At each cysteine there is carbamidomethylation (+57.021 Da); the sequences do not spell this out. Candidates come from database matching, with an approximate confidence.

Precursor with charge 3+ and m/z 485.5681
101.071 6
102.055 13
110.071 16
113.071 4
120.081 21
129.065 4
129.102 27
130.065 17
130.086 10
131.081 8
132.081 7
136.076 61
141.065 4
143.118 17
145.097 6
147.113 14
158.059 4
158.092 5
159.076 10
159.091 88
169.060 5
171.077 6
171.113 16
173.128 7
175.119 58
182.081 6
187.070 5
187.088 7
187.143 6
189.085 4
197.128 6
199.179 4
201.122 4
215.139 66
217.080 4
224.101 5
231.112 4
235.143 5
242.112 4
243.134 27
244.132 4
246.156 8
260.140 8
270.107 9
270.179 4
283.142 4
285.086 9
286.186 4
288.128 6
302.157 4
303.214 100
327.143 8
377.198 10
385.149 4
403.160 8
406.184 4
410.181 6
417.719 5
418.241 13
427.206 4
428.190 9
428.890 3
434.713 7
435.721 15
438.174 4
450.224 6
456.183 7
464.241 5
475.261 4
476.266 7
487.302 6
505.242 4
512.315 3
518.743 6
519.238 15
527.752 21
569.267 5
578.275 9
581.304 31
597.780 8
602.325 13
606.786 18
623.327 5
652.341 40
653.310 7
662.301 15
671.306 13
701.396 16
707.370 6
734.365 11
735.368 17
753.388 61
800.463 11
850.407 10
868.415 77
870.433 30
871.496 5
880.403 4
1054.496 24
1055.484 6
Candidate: IEGTWDTAYDKR
Match confidence: 0.99
Chemical formula: C64H95N17O22
Calculated mass: 1453.6838 Da
Error: -0.9 ppm
Bond coverage: 11 of 11
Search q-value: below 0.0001
Species: Mus musculus
Precursor neutral mass: 1453.682 Da
Fragment annotation:
ion	m/z
immonium E	102.055
int. GT-28	131.081
immonium Y	136.076
int. GT-18	141.065
y1-17	158.092
int. GT	159.076
immonium W	159.091
int. EG-18	169.060
y1	175.119
int. EG	187.070
int. DT-28	189.085
a2	215.139
int. DT	217.080
b2	243.134
y2-17	286.186
y2	303.214
y6^2+	377.198
int. TWD-18	385.149
int. TWD	403.160
y3	418.241
y7^2+	434.713
y8-18^2+	518.743
y8-17^2+	519.238
y8^2+	527.752
b5-18	569.267
y9^2+	578.275
y4	581.304
y10-18^2+	597.780
y10^2+	606.786
y5	652.341
y11-18^2+	662.301
y11^2+	671.306
y6	753.388
y7-18	850.407
y7	868.415
y8	1054.496

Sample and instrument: This sample is of Mus musculus origin. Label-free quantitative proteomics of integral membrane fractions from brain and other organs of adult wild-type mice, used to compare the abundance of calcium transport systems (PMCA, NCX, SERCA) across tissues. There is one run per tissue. Sample details: genotype: wild type; material: forebrain; extract: integral membrane fraction (carbonate-extracted); time: adult. The peptides result from digestion with trypsin.